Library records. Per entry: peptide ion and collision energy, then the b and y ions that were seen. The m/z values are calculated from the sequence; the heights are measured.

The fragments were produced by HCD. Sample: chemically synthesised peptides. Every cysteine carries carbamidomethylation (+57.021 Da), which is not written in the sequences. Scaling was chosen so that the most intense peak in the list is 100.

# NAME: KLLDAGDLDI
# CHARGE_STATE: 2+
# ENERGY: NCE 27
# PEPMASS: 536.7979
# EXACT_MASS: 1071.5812
#,mass,rel. int.,assignment
1,132.102,44,y1
2,242.186,2,b2
3,247.129,42,y2
4,355.270,11,b3
5,357.195,2,b7^2+
6,360.213,2,y3
7,470.297,10,b4
8,541.334,8,b5
9,598.356,6,b6
10,713.383,49,b7
11,826.467,40,b8
12,941.494,100,b9
END

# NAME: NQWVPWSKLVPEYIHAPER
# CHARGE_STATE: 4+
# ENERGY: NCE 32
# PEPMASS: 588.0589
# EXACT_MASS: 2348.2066
#,mass,rel. int.,assignment
1,175.119,8,y1
2,243.109,34,b2
3,305.159,28,y5^2+
4,361.701,5,y6^2+
5,401.214,22,y3
6,429.188,12,b3
7,443.233,8,y7^2+
8,472.251,34,y4
9,507.754,2,y8^2+
10,513.616,2,y13^3+
11,528.257,3,b4
12,556.280,66,y9^2+
13,570.303,2,b9^2+
14,575.642,8,y14^3+
15,605.814,13,y10^2+
16,607.993,100,y15^3+
17,609.310,47,y5
18,641.016,22,y16^3+
19,662.356,6,y11^2+
20,703.042,2,y17^3+
21,722.394,8,y6
22,726.404,6,y12^2+
23,769.920,12,y13^2+
24,862.960,3,y14^2+
25,885.458,7,y7
26,911.486,14,y15^2+
27,1014.500,2,y8
28,1111.553,33,y9
29,1210.621,5,y10
30,1323.706,2,y11
END

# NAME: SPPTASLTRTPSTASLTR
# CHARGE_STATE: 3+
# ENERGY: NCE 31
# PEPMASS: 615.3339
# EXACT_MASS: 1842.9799
#,mass,rel. int.,assignment
1,175.119,3,y1
2,185.092,11,b2
3,282.145,1,b3
4,595.828,2,y11^2+
5,652.370,2,y12^2+
6,695.886,10,y13^2+
7,731.405,13,y14^2+
8,781.928,17,y15^2+
9,830.455,100,y16^2+
10,832.452,3,y8
11,933.500,1,y9
END

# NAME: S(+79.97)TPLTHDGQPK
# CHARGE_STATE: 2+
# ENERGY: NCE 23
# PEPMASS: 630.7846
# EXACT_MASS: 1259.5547
#,mass,rel. int.,assignment
1,244.166,24,y2
2,269.053,1,b2
3,391.693,2,y7^2+
4,429.246,14,y4
5,496.762,100,y9^2+
6,544.273,7,y5
7,547.285,27,y10^2+
8,681.331,11,y6
9,717.297,4,b6
10,782.379,10,y7
11,832.324,4,b7
12,895.463,10,y8
13,992.516,6,y9
14,1017.404,9,b9
END

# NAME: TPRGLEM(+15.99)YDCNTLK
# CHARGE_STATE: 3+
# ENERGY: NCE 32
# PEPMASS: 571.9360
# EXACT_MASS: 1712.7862
#,mass,rel. int.,assignment
1,147.113,28,y1
2,199.108,2,b2
3,260.197,16,y2
4,263.161,4,b5^2+
5,318.163,2,y5^2+
6,327.682,20,b6^2+
7,355.209,10,b3
8,361.245,10,y3
9,375.676,3,y6^2+
10,401.200,37,b7^2+
11,412.230,5,b4
12,457.208,8,y7^2+
13,475.287,15,y4
14,482.731,2,b8^2+
15,525.314,38,b5
16,530.726,6,y8^2+
17,540.245,8,b9^2+
18,635.318,69,y5
19,651.789,1,y10^2+
20,654.357,99,b6
21,677.282,2,b11^2+
22,727.806,2,b12^2+
23,750.345,100,y6
24,758.350,7,y12^2+
25,801.392,45,b7
26,806.877,14,y13^2+
27,913.408,75,y7
28,964.456,3,b8
29,1060.444,5,y8
30,1079.483,3,b9
END

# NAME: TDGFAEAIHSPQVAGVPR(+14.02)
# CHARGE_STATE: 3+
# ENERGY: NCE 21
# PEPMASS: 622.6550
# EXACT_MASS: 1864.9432
#,mass,rel. int.,assignment
1,217.082,21,b2
2,274.103,11,b3
3,286.187,4,y2
4,385.256,1,y3
5,419.251,5,y8^2+
6,421.172,14,b4
7,442.277,35,y4
8,462.767,4,y9^2+
9,492.209,7,b5
10,513.314,30,y5
11,531.296,13,y10^2+
12,563.762,1,b11^2+
13,587.838,13,y11^2+
14,612.383,12,y6
15,621.251,5,b6
16,623.357,44,y12^2+
17,627.791,24,b12^2+
18,677.325,23,b13^2+
19,687.878,43,y13^2+
20,692.289,3,b7
21,712.844,21,b14^2+
22,723.397,100,y14^2+
23,741.355,1,b15^2+
24,796.931,14,y15^2+
25,805.373,5,b8
26,825.442,74,y16^2+
27,837.494,5,y8
28,882.955,6,y17^2+
29,924.526,2,y9
30,942.432,1,b9
31,1254.575,3,b12
END

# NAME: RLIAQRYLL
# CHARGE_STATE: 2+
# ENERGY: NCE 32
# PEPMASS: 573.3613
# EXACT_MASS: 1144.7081
#,mass,rel. int.,assignment
1,132.102,19,y1
2,245.186,23,y2
3,270.192,12,b2
4,291.690,9,b5^2+
5,369.740,100,b6^2+
6,383.277,37,b3
7,451.272,40,b7^2+
8,454.314,30,b4
9,507.814,72,b8^2+
10,564.350,26,y4
11,582.372,30,b5
12,692.409,12,y5
13,763.446,44,y6
14,876.530,65,y7
15,989.614,67,y8
END

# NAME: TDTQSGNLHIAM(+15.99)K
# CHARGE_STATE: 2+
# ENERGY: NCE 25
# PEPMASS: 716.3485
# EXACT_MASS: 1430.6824
#,mass,rel. int.,assignment
1,147.113,8,y1
2,217.082,18,b2
3,294.148,8,y2
4,318.130,6,b3
5,365.185,46,y3
6,446.188,8,b4
7,478.269,23,y4
8,533.220,5,b5
9,557.787,6,y10^2+
10,608.311,100,y11^2+
11,615.328,28,y5
12,643.296,4,b12^2+
13,728.412,6,y6
14,842.455,5,y7
15,899.477,36,y8
16,954.428,21,b9
17,986.509,58,y9
18,1067.512,30,b10
19,1114.567,7,y10
20,1138.549,16,b11
21,1285.584,7,b12
END

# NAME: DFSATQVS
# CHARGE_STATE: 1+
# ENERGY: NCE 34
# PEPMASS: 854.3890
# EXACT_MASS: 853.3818
#,mass,rel. int.,assignment
1,106.050,26,y1
2,205.118,11,y2
3,263.103,100,b2
4,333.177,18,y3
5,350.135,88,b3
6,421.172,35,b4
7,434.225,5,y4
8,522.219,54,b5
9,650.278,25,b6
10,749.346,12,b7
END

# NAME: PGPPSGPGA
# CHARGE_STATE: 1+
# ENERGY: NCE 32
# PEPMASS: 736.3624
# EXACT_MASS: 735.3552
#,mass,rel. int.,assignment
1,155.081,3,b2
2,252.134,3,b3
3,349.187,3,b4
4,436.219,6,b5
5,485.235,9,y6
6,493.241,17,b6
7,582.288,100,y7
8,590.293,2,b7
9,639.310,13,y8
10,647.315,4,b8
END

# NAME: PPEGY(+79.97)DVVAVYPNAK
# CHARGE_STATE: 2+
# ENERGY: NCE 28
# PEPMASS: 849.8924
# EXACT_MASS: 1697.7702
#,mass,rel. int.,assignment
1,147.113,8,y1
2,195.113,2,b2
3,218.150,11,y2
4,324.155,8,b3
5,332.193,5,y3
6,429.246,100,y4
7,592.309,48,y5
8,624.207,10,b5
9,691.377,7,y6
10,739.233,13,b6
11,762.414,14,y7
12,801.366,29,y14^2+
13,838.302,15,b7
14,861.483,6,y8
15,937.370,24,b8
16,960.551,7,y9
17,1008.407,21,b9
18,1075.578,1,y10
19,1107.476,41,b10
20,1270.539,29,b11
21,1375.629,4,y12
22,1552.672,2,b14
23,1601.725,2,y14
END